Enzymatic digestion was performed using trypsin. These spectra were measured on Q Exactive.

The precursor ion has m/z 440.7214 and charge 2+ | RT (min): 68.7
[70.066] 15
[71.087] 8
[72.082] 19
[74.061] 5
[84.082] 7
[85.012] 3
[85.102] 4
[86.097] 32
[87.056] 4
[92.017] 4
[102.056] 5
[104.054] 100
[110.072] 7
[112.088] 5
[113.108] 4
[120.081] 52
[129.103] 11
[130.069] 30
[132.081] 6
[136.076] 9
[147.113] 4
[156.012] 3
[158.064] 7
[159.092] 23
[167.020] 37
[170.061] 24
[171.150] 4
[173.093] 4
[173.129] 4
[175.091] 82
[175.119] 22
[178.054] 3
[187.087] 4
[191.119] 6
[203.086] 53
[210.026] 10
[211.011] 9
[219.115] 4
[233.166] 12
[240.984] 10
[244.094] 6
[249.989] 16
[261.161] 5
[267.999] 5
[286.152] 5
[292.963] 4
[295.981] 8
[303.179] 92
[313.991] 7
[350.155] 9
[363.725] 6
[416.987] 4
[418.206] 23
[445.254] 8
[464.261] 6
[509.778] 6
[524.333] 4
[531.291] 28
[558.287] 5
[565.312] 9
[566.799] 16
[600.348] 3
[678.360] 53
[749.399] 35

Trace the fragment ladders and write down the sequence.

The neutral mass calculated from the precursor m/z 440.7214 and charge 2+ is 879.428 Da.

y ions read from the C-terminal end; the starting point is water plus a proton (19.018):
y1 175.119: +156.101 = R
y2 303.179: +128.060 = Q
y3 418.206: +115.027 = D
y4 531.291: +113.085 = L/I
y5 678.360: +147.069 = F
y6 749.399: +71.039 = A
Last y ion to whole peptide (MH+): 131.04 = M

We read the b series from the N-terminus, starting from a proton (1.007):
b2 203.086: +202.079 = a gap consistent with A + M, or D + S, or T + T
b3 350.155: +147.069 = F

The peptide comes out as MAFLDQR, calculated mass 879.427 Da. These steps cannot tell L from I.

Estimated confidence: 0.99
Fragment assignments:
- 175.119: y1 +R
- 303.179: y2 +Q
- 418.206: y3 +D
- 531.291: y4 +L
- 678.360: y5 +F
- 749.399: y6 +A
- 203.086: b2 +MA
- 350.155: b3 +F
- 286.152: y2-NH3
- 175.091: a2
- 191.119: internal AF-CO
- 219.115: internal AF
- 233.166: internal FL-CO
- 244.094: internal DQ
- 261.161: internal FL
- 86.097: imm L/I
- 104.054: imm M
- 112.088: imm R-NH3
- 120.081: imm F